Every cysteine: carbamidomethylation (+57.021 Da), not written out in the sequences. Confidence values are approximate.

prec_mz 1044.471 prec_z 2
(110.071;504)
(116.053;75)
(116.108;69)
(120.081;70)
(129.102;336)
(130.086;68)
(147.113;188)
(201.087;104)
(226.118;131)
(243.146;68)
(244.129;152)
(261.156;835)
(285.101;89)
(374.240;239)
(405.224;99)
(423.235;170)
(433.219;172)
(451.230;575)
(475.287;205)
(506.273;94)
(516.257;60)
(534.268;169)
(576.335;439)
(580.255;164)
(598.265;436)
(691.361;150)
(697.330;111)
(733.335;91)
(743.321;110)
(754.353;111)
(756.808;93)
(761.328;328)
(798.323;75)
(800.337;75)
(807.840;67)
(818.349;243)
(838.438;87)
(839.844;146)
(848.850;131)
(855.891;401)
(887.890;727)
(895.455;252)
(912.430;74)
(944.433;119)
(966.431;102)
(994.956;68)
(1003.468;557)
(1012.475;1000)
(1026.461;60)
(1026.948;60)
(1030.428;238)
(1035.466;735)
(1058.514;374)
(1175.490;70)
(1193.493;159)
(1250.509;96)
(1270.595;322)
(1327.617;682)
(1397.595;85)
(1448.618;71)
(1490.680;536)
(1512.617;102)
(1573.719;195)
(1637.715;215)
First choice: EAIHM(+15.99)YGPDYGFDTTINK (firm, 99%)
Modifications: oxidation on M5 | Molecular formula: C93H134N22O31S | Calculated monoisotopic mass: 2086.9306 Da | Observed mass: 2086.927 Da | Residues the ladder does not order: E1-A2, P8-D9
Explained peaks:
(110.071;504) immonium H
(116.053;75) ?
(116.108;69) ?
(120.081;70) immonium F
(129.102;336) y1-H2O
(130.086;68) y1-NH3
(147.113;188) y1
(201.087;104) b2
(226.118;131) ?
(243.146;68) y2-H2O
(244.129;152) y2-NH3
(261.156;835) y2
(285.101;89) internal HM(+15.99)
(374.240;239) y3
(405.224;99) ?
(423.235;170) a4
(433.219;172) b4-H2O
(451.230;575) b4
(475.287;205) y4
(506.273;94) ?
(516.257;60) ?
(534.268;169) b5-CH4SO
(576.335;439) y5
(580.255;164) b5-H2O
(598.265;436) b5
(691.361;150) y6
(697.330;111) b6-CH4SO
(733.335;91) a6
(743.321;110) b6-H2O
(754.353;111) b7-CH4SO
(756.808;93) b13 2+
(761.328;328) b6
(798.323;75) b14-H2O 2+
(800.337;75) b7-H2O
(807.840;67) ?
(818.349;243) b7
(838.438;87) y7
(839.844;146) ?
(848.850;131) b15-H2O 2+
(855.891;401) y15-CH4SO 2+
(887.890;727) y15 2+
(895.455;252) y8
(912.430;74) y16-CH4SO 2+
(944.433;119) y16 2+
(966.431;102) b9-CH4SO
(994.956;68) ?
(1003.468;557) ?
(1012.475;1000) precursor-CH4SO 2+
(1026.461;60) ?
(1026.948;60) ?
(1030.428;238) b9
(1035.466;735) precursor-H2O 2+
(1058.514;374) y9
(1175.490;70) b10-H2O
(1193.493;159) b10
(1250.509;96) b11
(1270.595;322) y11
(1327.617;682) y12
(1397.595;85) b12
(1448.618;71) b13-CH4SO
(1490.680;536) y13
(1512.617;102) b13
(1573.719;195) y14-CH4SO
(1637.715;215) y14

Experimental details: For digestion, trypsin was used. Fragment spectra were generated by HCD and measured on Orbitrap Exploris 480.